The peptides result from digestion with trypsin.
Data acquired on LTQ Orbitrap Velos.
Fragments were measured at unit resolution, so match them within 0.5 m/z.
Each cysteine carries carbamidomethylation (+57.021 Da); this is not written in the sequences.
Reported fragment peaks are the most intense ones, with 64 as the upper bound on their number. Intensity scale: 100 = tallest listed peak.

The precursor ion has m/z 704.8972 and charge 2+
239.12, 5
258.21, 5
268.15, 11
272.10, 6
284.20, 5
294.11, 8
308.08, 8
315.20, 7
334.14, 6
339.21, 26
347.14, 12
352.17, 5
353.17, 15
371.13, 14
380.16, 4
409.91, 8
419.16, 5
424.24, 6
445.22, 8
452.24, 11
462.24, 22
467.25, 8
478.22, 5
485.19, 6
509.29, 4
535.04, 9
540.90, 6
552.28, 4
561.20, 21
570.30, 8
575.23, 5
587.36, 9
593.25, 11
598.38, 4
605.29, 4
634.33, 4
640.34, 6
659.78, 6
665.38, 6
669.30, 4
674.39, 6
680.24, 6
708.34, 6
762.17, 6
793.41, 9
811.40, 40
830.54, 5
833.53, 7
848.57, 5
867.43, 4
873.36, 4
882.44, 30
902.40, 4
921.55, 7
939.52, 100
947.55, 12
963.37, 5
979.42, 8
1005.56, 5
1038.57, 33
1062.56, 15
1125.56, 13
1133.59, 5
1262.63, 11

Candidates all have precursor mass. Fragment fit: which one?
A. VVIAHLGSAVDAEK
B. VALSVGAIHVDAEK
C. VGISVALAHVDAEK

Selected: B, VALSVGAIHVDAEK.

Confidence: almost certain
Fragment annotation:
939.52  y9
811.40  y7
1038.57  y10
882.44  y8
462.24  y4
561.20  y5
1062.56  b11
353.17  b4-H2O
371.13  b4
1125.56  y11
347.14  y3
947.55  b10
1262.63  b13
452.24  b5-H2O
793.41  y7-H2O
445.22  y4-NH3
570.30  a7
680.24  y6-H2O
1133.59  b12
258.21  y2-H2O
830.54  b9-H2O
284.20  b3
848.57  b9
509.29  b6-H2O
598.38  b7